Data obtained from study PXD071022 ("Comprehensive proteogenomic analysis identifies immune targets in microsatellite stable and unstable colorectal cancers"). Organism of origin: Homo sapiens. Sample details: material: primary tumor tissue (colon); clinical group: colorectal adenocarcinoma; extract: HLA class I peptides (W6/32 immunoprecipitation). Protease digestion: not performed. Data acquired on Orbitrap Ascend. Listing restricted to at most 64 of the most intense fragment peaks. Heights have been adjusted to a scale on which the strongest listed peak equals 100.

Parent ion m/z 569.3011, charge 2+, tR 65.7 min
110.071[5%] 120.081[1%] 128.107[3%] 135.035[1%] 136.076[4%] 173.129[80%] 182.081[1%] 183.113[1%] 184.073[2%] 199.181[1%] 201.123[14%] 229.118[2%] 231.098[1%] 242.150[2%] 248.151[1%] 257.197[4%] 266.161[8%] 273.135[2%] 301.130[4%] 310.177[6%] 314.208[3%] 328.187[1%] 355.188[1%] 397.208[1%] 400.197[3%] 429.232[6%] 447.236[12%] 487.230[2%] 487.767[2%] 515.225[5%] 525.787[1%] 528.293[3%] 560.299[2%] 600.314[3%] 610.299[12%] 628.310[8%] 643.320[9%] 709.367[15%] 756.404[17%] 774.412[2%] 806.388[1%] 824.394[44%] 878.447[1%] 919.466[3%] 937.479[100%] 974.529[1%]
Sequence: SIIDVYHKY, near certain
Calculated monoisotopic mass: 1136.5866 Da | Error: +0.9 ppm | Matched intensity: 85% | Bonds covered: 8 of 8 | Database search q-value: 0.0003 | Species: Homo sapiens | Order not shown by the fragments: none
Interpreted peaks:
937.48: y7
173.13: a2
824.39: y6
709.37: y5
201.12: b2
610.30: y4
447.24: y3
266.16: HK internal
310.18: y2
429.23: b4
515.23: DVYH internal
110.07: immonium H
136.08: immonium Y
301.13: YH internal
528.29: VYHK internal
919.47: y7-H2O
400.20: VYH internal
314.21: b3
229.12: ID internal
560.30: parent-H2O++
273.14: YH-CO internal
355.19: y5++
182.08: y1
525.79: y8++
328.19: IDV internal
183.11: b2-H2O
806.39: y6-H2O